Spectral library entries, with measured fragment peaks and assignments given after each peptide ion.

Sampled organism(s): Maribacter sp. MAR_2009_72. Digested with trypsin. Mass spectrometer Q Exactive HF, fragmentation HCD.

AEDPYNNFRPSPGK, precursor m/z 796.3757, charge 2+
129.1021/22% [y_1-H2O], 130.0849/4% [y_1-NH3], 136.0741/5% [imm(Y)], 147.1126/7% [y_1], 155.0803/3% [internal PG], 173.0920/11% [a_2]
173.1279/11%, 201.0871/11% [b_2], 201.1228/19%, 204.1315/3% [y_2], 213.3838/3%, 226.1544/40%
233.1271/10%, 260.1947/3%, 261.1190/4%, 301.1861/21% [y_3], 316.1128/10% [b_3], 323.1685/3%
332.1598/4%, 357.1953/6%, 370.1183/4%, 374.2336/4%, 375.1604/5%, 467.2546/3% [y_5-H2O]
485.2705/12% [y_5], 487.3157/3%, 518.2928/8%, 518.7880/5%, 582.3322/5%, 590.2875/5%
629.8072/4%, 630.3111/17% [y_11-NH3++], 630.8538/17%, 638.8234/100% [y_11++], 641.3724/10% [y_6], 687.8133/5% [y_12-NH3++]
696.3351/17% [y_12++], 713.4194/8%, 768.4692/11%, 774.3946/4%, 787.8521/5% [parent-NH3++], 788.4150/8%
789.4346/3%, 792.3776/6% [internal PYNNFR], 793.3668/4%, 881.4885/5%, 887.4734/3%, 902.4795/14% [y_8]
938.5091/4%, 976.4373/5%, 999.4725/4%, 1016.5243/23% [y_9], 1035.5812/50%, 1107.4910/8% [b_9]
1108.4624/4%, 1148.5289/3%, 1179.5895/9% [y_10], 1180.5684/4%, 1259.5972/3% [y_11-NH3], 1260.7345/13%
1261.7036/5%, 1276.6310/18% [y_11], 1291.5361/4%, 1391.6599/4% [y_12]
Estimated confidence: 99%

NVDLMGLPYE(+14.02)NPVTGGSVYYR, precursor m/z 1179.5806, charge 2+
175.1190/3% [y_1], 179.5224/4%, 179.6333/3%, 186.1238/3% [a_2], 214.1188/6% [b_2], 227.1027/2%
229.1187/2% [internal DL], 270.1083/2%, 288.1196/4%, 302.1533/2% [internal LMG], 310.1761/3%, 329.1459/12% [b_3]
338.1819/3% [y_2], 397.2078/4%, 416.2000/2%, 417.1817/2% [internal DLMG], 442.2284/5% [b_4], 501.2465/3% [y_3]
510.2903/4%, 518.2260/3% [internal PYE(+14.02)N], 530.2643/2%, 537.2651/2%, 544.2742/2%, 573.2723/2% [b_5]
586.3171/3%, 612.3314/2%, 613.2590/5%, 630.2927/10% [b_6], 641.3309/2%, 644.3084/2%
698.3514/2%, 715.3830/2% [a_7], 725.3613/2% [b_7-H2O], 726.3498/4% [b_7-NH3], 743.3756/7% [b_7], 801.3855/7% [y_7]
808.3922/4% [y_14++], 856.4519/2%, 856.9493/3%, 902.4349/7% [y_8], 914.4488/2%, 1098.5580/18% [y_10]
1212.6022/11% [y_11], 1213.5869/3%, 1243.5962/2%, 1355.6674/5% [y_12], 1356.6425/2%, 1374.6096/6%
1443.7200/3%, 1444.7328/5%, 1445.7277/6%, 1487.6879/2%, 1488.6796/2%, 1518.7334/2% [y_13]
1598.7537/4% [y_14-NH3], 1615.7751/100% [y_14], 1711.8813/3%, 1712.9086/4%, 1728.8590/4% [y_15], 1785.8945/13% [y_16]
1786.8761/10%, 1916.9615/4%, 1917.9194/4%, 1938.9716/2%
Estimated confidence: 90%